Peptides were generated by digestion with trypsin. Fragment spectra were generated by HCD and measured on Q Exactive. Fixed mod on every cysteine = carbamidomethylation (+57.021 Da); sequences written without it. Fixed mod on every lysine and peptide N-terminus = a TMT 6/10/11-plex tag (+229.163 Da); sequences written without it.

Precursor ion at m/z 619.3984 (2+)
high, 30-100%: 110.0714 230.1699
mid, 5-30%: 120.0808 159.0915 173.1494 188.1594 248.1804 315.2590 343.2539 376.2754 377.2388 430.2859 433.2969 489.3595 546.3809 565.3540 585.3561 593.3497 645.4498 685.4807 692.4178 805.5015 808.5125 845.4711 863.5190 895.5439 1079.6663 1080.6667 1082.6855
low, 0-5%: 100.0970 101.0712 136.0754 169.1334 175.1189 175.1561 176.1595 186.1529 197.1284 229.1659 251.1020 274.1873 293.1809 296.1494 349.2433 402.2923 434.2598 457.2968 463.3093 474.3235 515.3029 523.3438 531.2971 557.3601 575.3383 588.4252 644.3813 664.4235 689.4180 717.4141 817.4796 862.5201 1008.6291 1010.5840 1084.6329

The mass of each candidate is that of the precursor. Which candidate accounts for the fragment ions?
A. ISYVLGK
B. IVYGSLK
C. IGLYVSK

ISYVLGK, choice A.

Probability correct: 0.99
Identified fragments:
136.0754 imm(Y)
230.1699 whole tag
315.2590 a1
343.2539 b1
376.2754 y1
402.2923 a2
430.2859 b2
433.2969 y2
546.3809 y3
565.3540 a3
575.3383 b3-H2O
593.3497 b3
645.4498 y4
664.4235 a4
692.4178 b4
805.5015 b5
808.5125 y5
862.5201 b6
895.5439 y6